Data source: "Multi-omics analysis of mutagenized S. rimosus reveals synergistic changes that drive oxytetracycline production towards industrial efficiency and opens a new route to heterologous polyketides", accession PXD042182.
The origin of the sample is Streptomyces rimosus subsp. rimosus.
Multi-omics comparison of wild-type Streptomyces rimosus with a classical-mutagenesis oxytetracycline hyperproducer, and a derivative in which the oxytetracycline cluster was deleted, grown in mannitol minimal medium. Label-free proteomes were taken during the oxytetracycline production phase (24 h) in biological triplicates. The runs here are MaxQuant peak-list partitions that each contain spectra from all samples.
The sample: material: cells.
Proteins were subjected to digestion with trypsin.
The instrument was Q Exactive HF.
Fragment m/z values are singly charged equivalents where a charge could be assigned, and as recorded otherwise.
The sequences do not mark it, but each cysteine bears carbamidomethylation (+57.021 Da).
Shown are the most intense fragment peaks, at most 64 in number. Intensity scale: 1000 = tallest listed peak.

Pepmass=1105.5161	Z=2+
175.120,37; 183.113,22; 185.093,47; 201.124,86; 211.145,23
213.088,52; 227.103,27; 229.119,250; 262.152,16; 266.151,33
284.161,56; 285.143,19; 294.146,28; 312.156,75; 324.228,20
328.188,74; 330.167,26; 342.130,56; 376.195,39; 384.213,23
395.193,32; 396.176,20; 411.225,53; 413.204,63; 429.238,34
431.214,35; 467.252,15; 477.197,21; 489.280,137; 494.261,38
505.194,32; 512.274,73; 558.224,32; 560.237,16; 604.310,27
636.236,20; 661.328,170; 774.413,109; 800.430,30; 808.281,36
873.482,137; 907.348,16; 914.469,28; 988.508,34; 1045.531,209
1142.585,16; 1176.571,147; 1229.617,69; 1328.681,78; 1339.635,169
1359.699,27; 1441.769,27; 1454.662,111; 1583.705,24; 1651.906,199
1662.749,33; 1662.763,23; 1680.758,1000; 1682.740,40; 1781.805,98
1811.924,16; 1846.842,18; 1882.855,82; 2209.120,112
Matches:
1) VEVTTPEDYMGDVIGDINSR (very strong)
Mods: none
Theoretical neutral mass: 2209.0209 Da
Bonds covered: 18 of 19
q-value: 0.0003
From protein: Elongation factor G (fusA1, A0ABY3Z3I9)
Organism: Streptomyces rimosus
Measured neutral mass: 2209.018 Da
Fragment assignments: 175.120: y1; 201.124: a2; 227.103: internal PE; 229.119: b2; 262.152: y2; 312.156: internal EVT-H2O; 328.188: b3; 330.167: internal EVT; 342.130: internal PED; 376.195: y3; 411.225: b4-H2O; 429.238: b4; 431.214: internal EVTT; 489.280: y4; 505.194: internal PEDY; 512.274: b5-H2O; 604.310: y5; 636.236: internal PEDYM; 661.328: y6; 774.413: y7; 873.482: y8; 988.508: y9; 1045.531: y10; 1176.571: y11; 1339.635: y12; 1454.662: y13; 1583.705: y14; 1662.749: y15-H2O; 1680.758: y15; 1781.805: y16; 1882.855: y17